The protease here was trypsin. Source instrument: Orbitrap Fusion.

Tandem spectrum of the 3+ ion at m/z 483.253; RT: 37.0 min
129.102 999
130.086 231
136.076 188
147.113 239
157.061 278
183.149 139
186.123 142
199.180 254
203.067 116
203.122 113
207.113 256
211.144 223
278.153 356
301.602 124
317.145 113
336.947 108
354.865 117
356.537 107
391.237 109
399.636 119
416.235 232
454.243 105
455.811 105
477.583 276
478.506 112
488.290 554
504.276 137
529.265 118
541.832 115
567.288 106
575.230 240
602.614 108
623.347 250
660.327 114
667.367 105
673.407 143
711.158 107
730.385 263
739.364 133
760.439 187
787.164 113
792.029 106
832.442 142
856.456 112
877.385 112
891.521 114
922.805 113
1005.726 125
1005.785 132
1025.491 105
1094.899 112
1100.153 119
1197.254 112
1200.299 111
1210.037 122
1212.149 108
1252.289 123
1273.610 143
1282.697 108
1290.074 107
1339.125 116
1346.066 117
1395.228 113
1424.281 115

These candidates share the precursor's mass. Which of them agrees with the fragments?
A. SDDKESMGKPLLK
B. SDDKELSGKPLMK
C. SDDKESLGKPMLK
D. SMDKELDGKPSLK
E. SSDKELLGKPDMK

Answer: B
Matched b and y ions stand at 4 for A, 10 for B, 8 for C, 1 for D and 3 for E.

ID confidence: 99%
Peak labels:
147.113 → y1
278.153 → y2
391.237 → y3
488.290 → y4
673.407 → y6
760.439 → y7
623.347 → y11²⁺
454.243 → y12³⁺
203.067 → b2
575.230 → b5
529.265 → b10²⁺
129.102 → y1-H2O
130.086 → y1-NH3
477.583 → precursor-NH3³⁺